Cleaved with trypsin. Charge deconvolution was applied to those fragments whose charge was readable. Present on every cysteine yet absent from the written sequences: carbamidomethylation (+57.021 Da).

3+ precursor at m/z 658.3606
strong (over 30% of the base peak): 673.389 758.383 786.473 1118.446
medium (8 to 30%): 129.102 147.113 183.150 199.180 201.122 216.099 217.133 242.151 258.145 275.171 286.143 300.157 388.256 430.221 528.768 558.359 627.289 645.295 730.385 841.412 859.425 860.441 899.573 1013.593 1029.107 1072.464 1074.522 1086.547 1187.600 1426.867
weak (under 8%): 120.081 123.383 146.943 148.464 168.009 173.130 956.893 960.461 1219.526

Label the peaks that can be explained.
y1 at 147.11; y2 at 275.17; y3 at 388.26; y5 at 558.36; y6 at 673.39; y7 at 786.47; y8 at 899.57; y9 at 1013.59; b6 at 645.30; b7 at 758.38; b8 at 859.43; b8++ at 430.22; b9 at 960.46; b10 at 1074.52; b11 at 1187.60; y1-H2O at 129.10; y2-NH3 at 258.15; b6-H2O at 627.29; b8-H2O at 841.41; a7 at 730.39; internal SL-CO at 173.13; internal SL at 201.12; internal NT at 216.10; internal IQ at 242.15; internal IDA at 300.16

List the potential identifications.
#1 ERGNTSLTTNLIDAVIQK (99%)

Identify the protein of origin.
Vacuolar protein sorting-associated protein 35 (LOC113494390, A0A7E5VJJ9, Trichoplusia ni), residues 758 to 775.

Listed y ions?
y1, y2, y3, y5, y6, y7, y8 and y9.